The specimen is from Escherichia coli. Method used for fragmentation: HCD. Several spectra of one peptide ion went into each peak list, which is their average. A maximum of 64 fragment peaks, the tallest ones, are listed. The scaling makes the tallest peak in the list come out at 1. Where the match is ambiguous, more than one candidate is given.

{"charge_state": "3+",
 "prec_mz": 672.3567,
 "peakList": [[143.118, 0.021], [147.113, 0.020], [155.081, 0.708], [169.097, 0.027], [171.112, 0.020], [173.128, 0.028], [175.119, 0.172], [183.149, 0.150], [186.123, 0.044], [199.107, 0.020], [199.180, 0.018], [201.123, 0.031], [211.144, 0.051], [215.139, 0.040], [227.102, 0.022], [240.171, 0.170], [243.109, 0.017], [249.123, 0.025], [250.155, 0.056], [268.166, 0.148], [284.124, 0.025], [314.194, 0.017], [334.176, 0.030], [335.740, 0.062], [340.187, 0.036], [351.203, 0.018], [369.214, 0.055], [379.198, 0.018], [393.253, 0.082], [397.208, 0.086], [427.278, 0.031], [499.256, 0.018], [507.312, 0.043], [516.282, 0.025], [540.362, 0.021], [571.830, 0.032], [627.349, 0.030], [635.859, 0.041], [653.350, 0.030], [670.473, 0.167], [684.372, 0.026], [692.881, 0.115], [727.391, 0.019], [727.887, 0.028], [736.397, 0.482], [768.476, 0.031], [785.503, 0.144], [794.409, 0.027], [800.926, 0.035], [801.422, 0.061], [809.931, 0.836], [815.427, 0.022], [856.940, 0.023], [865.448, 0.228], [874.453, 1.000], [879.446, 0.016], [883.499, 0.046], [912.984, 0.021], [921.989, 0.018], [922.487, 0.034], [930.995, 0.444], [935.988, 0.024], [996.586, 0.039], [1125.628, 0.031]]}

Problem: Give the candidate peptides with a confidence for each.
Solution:
  GPIEFSNQELDDLIIRR - very high

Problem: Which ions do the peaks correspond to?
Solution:
874.453	y14^2
809.931	y13^2
155.081	b2
736.397	y12^2
930.995	y15^2
865.448	y14-H2O^2
175.119	y1
240.171	a3
670.473	y5
183.149	internal-PI-CO
268.166	b3
785.503	y6
692.881	y11^2
397.208	b4
393.253	y6^2
335.740	y5^2
801.422	y13-NH3^2
250.155	b3-H2O
369.214	a4
211.144	internal-PI
883.499	y7-NH3
507.312	y8^2
635.859	y10^2
996.586	y8-NH3
340.187	internal-PIE
800.926	y13-H2O^2
922.487	y15-NH3^2
571.830	y9^2
427.278	y3-NH3
768.476	y6-NH3
1125.628	y9-NH3
653.350	y16^3
627.349	y10-NH3^2
727.887	y12-NH3^2
684.372	y11-NH3^2
540.362	y4-NH3
727.391	y12-H2O^2
921.989	y15-H2O^2
379.198	b4-H2O
243.109	internal-NQ
314.194	y2-NH3